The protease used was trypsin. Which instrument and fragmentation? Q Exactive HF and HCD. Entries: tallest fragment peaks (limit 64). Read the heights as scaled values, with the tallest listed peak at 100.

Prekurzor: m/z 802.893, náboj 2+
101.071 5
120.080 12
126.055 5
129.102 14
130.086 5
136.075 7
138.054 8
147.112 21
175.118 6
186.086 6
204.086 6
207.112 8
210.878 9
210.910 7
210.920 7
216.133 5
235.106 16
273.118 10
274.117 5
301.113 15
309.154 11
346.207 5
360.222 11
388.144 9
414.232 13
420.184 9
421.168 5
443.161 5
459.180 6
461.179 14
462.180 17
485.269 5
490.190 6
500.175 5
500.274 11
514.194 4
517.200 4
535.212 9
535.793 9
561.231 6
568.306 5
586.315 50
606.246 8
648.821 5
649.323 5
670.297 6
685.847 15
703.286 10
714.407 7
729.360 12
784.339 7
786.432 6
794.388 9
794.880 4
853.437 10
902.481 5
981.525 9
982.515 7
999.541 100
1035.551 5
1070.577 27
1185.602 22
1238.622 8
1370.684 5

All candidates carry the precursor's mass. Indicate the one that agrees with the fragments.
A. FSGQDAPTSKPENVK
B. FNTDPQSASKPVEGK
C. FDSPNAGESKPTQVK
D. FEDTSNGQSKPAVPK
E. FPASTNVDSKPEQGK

Candidate A. Series b and y, matched ions: 17 for A, 3 for B, 3 for C, 2 for D and 2 for E.

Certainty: 0.99
Annotation:
m/z 101.071: immonium Q
m/z 120.080: immonium F
m/z 129.102: y1-H2O
m/z 130.086: y1-NH3
m/z 147.112: y1
m/z 186.086: internal-GQ
m/z 207.112: a2
m/z 216.133: internal-SK
m/z 235.106: b2
m/z 273.118: internal-SGQ
m/z 274.117: b3-H2O
m/z 301.113: internal-GQD
m/z 360.222: y3
m/z 388.144: internal-SGQD
m/z 414.232: internal-PTSK
m/z 420.184: b4
m/z 500.274: y9^2
m/z 517.200: b5-H2O
m/z 535.212: b5
m/z 535.793: y10^2
m/z 568.306: y5-H2O
m/z 586.315: y5
m/z 606.246: b6
m/z 648.821: y12-NH3^2
m/z 649.323: y12-NH3^2 isotope
m/z 685.847: y13^2
m/z 714.407: y6
m/z 729.360: y14^2
m/z 794.388: prec-NH3^2
m/z 902.481: y8
m/z 981.525: y9-H2O
m/z 982.515: y9-NH3
m/z 999.541: y9
m/z 1070.577: y10
m/z 1185.602: y11
m/z 1370.684: y13